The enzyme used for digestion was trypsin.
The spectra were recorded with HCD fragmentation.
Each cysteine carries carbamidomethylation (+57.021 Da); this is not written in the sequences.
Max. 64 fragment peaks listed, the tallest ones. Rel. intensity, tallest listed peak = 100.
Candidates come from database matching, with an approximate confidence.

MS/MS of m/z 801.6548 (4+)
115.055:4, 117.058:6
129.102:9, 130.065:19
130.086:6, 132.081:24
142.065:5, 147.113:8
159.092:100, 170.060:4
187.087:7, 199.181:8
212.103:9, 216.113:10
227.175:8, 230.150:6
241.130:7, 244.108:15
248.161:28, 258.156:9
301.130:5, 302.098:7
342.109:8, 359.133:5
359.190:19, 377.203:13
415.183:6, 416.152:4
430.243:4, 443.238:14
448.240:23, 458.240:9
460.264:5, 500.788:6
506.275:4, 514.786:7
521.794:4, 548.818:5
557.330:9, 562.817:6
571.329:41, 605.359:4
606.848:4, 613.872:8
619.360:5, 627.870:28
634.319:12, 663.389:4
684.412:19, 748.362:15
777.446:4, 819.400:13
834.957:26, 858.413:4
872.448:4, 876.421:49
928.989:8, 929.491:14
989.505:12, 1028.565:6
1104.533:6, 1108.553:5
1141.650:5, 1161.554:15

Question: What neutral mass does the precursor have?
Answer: The value is 3202.590 Da, the product of (m/z − 1.00728) and 4.

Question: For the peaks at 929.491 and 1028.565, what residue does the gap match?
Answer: Gap: 99.074 | Match: valine (V) | Residue mass: 99.068

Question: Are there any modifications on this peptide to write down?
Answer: Modifications to report: none.

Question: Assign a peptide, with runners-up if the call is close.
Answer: TRGQKPNFVIILADDMGWGDLGANWAETK
Estimated probability: 0.99

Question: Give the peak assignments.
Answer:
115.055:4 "?", 117.058:6 "?"
129.102:9 "y1-H2O", 130.065:19 "?"
130.086:6 "y1-NH3", 132.081:24 "?"
142.065:5 "?", 147.113:8 "y1"
159.092:100 "immonium W", 170.060:4 "?"
187.087:7 "?", 199.181:8 "int. II-CO"
212.103:9 "int. PN", 216.113:10 "y4-NH3++"
227.175:8 "int. II", 230.150:6 "y2-H2O"
241.130:7 "b2-NH3", 244.108:15 "int. GW"
248.161:28 "y2", 258.156:9 "b2"
301.130:5 "int. NW", 302.098:7 "int. ADD"
342.109:8 "?", 359.133:5 "int. WGD"
359.190:19 "y3-H2O", 377.203:13 "y3"
415.183:6 "int. LADD", 416.152:4 "?"
430.243:4 "?", 443.238:14 "b4"
448.240:23 "y4", 458.240:9 "int. PNFV"
460.264:5 "?", 500.788:6 "?"
506.275:4 "b9-NH3++", 514.786:7 "b9++"
521.794:4 "?", 548.818:5 "?"
557.330:9 "?", 562.817:6 "b10-NH3++"
571.329:41 "b5", 605.359:4 "?"
606.848:4 "?", 613.872:8 "?"
619.360:5 "b11-NH3++", 627.870:28 "b11++"
634.319:12 "y5", 663.389:4 "?"
684.412:19 "b12++", 748.362:15 "y6"
777.446:4 "b14++", 819.400:13 "y7"
834.957:26 "b15++", 858.413:4 "y8-H2O"
872.448:4 "?", 876.421:49 "y8"
928.989:8 "b17++", 929.491:14 "b8"
989.505:12 "y9", 1028.565:6 "b9"
1104.533:6 "y10", 1108.553:5 "?"
1141.650:5 "b10", 1161.554:15 "y11"

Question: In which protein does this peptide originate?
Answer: Arylsulfatase G (ARSG, Q96EG1), residues 31 to 59.

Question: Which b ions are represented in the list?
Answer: b2, b4, b5, b8, b9, b10, b11, b12, b14, b15 and b17.

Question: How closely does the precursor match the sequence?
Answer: m/z (calc) = 801.6540; error = +1.0 ppm.

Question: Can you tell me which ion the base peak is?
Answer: You are looking at immonium W at m/z 159.092, which corresponds to the immonium ion of tryptophan.